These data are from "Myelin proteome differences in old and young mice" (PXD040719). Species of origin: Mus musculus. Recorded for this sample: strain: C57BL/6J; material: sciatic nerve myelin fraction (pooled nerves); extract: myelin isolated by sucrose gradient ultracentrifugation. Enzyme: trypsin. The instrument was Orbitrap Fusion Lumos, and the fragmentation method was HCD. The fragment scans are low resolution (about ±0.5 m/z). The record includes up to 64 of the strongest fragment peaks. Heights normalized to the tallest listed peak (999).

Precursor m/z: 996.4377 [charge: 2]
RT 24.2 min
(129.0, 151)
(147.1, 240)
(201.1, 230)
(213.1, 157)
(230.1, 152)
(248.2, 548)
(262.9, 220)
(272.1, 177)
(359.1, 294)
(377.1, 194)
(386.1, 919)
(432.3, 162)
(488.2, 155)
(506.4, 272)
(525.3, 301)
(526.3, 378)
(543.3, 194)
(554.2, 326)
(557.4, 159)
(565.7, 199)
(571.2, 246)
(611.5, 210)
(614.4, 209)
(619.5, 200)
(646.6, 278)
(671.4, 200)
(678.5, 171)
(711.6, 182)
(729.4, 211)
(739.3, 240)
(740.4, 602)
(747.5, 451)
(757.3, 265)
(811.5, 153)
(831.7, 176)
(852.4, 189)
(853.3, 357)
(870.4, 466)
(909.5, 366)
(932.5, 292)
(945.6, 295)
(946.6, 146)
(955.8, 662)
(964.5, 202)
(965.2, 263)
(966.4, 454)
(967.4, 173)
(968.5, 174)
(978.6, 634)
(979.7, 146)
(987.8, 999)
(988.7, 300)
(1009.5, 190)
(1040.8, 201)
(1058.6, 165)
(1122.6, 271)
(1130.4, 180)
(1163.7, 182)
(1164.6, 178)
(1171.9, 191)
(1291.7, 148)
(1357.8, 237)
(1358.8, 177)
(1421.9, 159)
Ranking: {"QSDCHGEIIM[Oxidation]DQLEETK": "99%"}
Monoisotopic mass: 1990.8612 Da | Mass error: -0.2 ppm | Share of listed intensity explained: 42% | Protein: CD59A glycoprotein (Cd59a, O55186) | Position in protein: 66-82 | Taxon: Mus musculus | Precursor neutral mass: 1990.861 Da
Peak labels:
  129.0 y1-H2O
  147.1 y1
  230.1 y2-H2O
  248.2 y2
  377.1 y3
  488.2 y4-H2O
  506.4 y4
  543.3 a5
  554.2 b5-NH3
  571.2 b5
  619.5 y5
  711.6 y12++
  729.4 y6-H2O
  739.3 b7-H2O
  747.5 y6
  757.3 b7
  831.7 y14++
  852.4 b8-H2O
  870.4 b8
  932.5 y16++
  966.4 b9-NH3
  967.4 b9-NH3 isotope
  987.8 p-H2O++
  1009.5 y8
  1122.6 y9
  1130.4 b10